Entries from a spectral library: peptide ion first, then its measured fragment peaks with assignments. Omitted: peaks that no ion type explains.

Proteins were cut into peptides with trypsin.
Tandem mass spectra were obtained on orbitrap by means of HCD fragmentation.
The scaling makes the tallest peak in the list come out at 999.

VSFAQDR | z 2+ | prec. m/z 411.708
(120.08, 766) (F immonium)
(159.11, 326) (a2)
(175.12, 297) (y1)
(187.11, 270) (b2)
(418.20, 186) (y3)
(489.24, 444) (y4)
(636.31, 718) (y5)
(723.34, 999) (y6)
Confidence: 98%

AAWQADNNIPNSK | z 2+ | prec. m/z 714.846
(101.07, 92) (Q immonium)
(115.09, 69) (a2)
(129.10, 71) (y1-H2O)
(130.09, 21) (y1-NH3)
(143.08, 42) (b2)
(147.11, 54) (y1)
(159.09, 935) (W immonium)
(212.10, 73) (int. PN)
(234.14, 102) (y2)
(258.12, 35) (int. AW)
(299.14, 26) (int. PNS)
(315.14, 192) (int. WQ)
(329.16, 80) (b3)
(348.19, 25) (y3)
(415.16, 34) (int. ADNN)
(427.23, 33) (y4-H2O)
(428.21, 31) (y4-NH3)
(445.24, 999) (y4)
(457.22, 79) (b4)
(786.40, 36) (y7)
(901.43, 93) (y8)
(955.44, 27) (y9-NH3)
(972.48, 164) (y9)
(1083.50, 42) (y10-NH3)
Confidence: 99%

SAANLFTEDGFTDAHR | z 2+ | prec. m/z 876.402
(110.07, 37) (H immonium)
(120.08, 199) (F immonium)
(131.08, 288) (a2)
(141.07, 37) (b2-H2O)
(158.09, 54) (y1-NH3)
(159.08, 705) (b2)
(175.12, 372) (y1)
(186.09, 355) (int. AN)
(200.14, 159) (int. NL-CO)
(212.10, 41) (b3-H2O)
(228.13, 147) (int. NL)
(230.11, 260) (b3)
(257.12, 38) (int. AAN)
(299.17, 111) (int. ANL)
(312.18, 142) (y2)
(316.16, 64) (a4)
(327.13, 73) (b4-NH3)
(344.15, 458) (b4)
(375.20, 55) (int. NLF)
(383.21, 548) (y3)
(429.24, 198) (a5)
(439.23, 54) (b5-H2O)
(440.21, 293) (b5-NH3)
(457.24, 388) (b5)
(498.24, 65) (y4)
(587.27, 45) (b6-NH3)
(599.28, 132) (y5)
(639.28, 45) (y11-H2O^2+)
(746.35, 53) (y6)
(803.37, 740) (y7)
(918.40, 421) (y8)
(1029.42, 70) (y9-H2O)
(1047.44, 379) (y9)
(1130.48, 68) (y10-H2O)
(1148.49, 937) (y10)
(1277.53, 131) (y11-H2O)
(1295.56, 999) (y11)
Confidence: 99%